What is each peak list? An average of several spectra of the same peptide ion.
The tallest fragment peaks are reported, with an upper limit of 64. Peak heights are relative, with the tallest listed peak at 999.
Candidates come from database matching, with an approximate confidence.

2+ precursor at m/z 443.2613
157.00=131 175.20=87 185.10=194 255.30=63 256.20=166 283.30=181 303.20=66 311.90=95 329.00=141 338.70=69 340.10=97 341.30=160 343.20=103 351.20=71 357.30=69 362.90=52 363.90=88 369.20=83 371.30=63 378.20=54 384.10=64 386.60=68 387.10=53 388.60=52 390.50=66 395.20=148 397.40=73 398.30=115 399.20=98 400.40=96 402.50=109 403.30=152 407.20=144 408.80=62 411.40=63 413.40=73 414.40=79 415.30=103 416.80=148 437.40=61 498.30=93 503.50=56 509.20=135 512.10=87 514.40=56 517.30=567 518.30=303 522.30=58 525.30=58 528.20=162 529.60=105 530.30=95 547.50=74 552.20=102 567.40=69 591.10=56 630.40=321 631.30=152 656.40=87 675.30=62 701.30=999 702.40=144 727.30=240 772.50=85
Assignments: 175.20 (y1), 303.20 (y2), 517.30 (y4), 630.40 (y5), 701.30 (y6), 772.50 (y7), 185.10 (b2), 256.20 (b3), 369.20 (b4), 341.30 (a4), 631.30 (y5 iso1), 702.40 (y6 iso1)
Proposed peptide: LAAIDVQR - 99%
Molecular formula: C38H68N12O12
Calculated mass: 884.5080 Da
Matched intensity: 38%
Bond coverage: 6 of 7
Protein's organism: Schizosaccharomyces pombe

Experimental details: Species: Schizosaccharomyces pombe. The fragmentation method was CID. The fragment scans are low resolution (about ±0.5 m/z).